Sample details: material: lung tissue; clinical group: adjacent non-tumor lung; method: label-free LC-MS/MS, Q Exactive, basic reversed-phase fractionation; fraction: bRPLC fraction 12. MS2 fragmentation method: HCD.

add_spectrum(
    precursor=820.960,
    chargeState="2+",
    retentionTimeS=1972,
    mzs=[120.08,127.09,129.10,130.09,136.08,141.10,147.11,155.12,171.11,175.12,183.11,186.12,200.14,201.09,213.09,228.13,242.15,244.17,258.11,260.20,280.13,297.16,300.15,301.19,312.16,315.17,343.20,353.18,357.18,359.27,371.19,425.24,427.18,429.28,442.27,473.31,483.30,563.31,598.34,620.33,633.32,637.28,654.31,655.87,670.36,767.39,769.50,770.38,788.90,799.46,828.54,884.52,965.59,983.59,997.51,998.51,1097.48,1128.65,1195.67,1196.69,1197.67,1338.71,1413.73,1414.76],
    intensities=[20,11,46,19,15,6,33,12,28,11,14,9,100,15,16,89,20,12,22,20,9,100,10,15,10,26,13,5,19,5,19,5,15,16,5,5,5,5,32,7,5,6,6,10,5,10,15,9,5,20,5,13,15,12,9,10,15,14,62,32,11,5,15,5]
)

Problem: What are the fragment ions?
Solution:
129.10: y1-H2O
130.09: y1-NH3
147.11: y1
244.17: y2
301.19: y3
312.16: int(PDV)
427.18: int(PDVD)
429.28: y4
483.30: y9-H2O^2
598.34: y11^2
654.31: int(PDVDLN)
769.50: y7
884.52: y8
983.59: y9
1195.67: y11
1413.73: y13

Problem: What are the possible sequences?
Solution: KVSMPDVDLNLKGPK
Confidence: 0.99

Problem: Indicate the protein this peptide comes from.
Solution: Neuroblast differentiation-associated protein AHNAK (AHNAK, Q09666), residues 1780 to 1794.

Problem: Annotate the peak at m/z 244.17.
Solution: That peak, m/z 244.17, is y2: the last 2 residues (PK), charge 1+.

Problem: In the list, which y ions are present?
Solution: y1, y2, y3, y4, y7, y8, y9, y11 and y13.